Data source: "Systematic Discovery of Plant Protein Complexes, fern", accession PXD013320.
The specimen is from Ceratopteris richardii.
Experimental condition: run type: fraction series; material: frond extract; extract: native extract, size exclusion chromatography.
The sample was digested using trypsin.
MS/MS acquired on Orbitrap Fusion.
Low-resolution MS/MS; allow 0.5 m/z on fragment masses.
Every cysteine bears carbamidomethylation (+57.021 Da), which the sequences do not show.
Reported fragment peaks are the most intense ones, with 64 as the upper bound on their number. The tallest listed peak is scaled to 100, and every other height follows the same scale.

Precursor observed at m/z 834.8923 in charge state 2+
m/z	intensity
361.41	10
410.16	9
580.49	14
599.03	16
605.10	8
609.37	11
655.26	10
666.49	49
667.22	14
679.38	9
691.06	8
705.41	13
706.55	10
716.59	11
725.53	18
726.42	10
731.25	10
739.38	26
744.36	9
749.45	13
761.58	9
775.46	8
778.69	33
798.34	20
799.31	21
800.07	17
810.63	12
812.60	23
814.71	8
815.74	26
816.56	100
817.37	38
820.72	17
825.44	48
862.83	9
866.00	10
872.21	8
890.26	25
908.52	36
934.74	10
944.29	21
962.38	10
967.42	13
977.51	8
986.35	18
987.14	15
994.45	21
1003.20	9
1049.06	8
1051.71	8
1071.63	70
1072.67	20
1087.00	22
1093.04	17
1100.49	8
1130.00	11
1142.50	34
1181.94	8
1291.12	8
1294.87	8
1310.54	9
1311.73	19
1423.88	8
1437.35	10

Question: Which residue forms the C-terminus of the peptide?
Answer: Lysine, i.e. K.

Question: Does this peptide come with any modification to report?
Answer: Nope.

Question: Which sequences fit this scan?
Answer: EDNPAAYELGYADIK, 99%

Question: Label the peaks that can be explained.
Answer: {"609.37": "y5", "666.49": "y6 +G", "908.52": "y8 +EL", "1071.63": "y9 +Y", "1142.50": "y10 +A", "1310.54": "y12 +PA", "890.26": "b8", "744.36": "b7-NH3", "825.44": "prec-H2O²⁺", "1072.67": "y9 isotope"}

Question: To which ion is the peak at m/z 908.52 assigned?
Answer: You are looking at y8 at m/z 908.52, which corresponds to the last 8 residues (ELGYADIK), charge 1+.

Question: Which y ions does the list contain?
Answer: y5, y6, y8, y9, y10 and y12.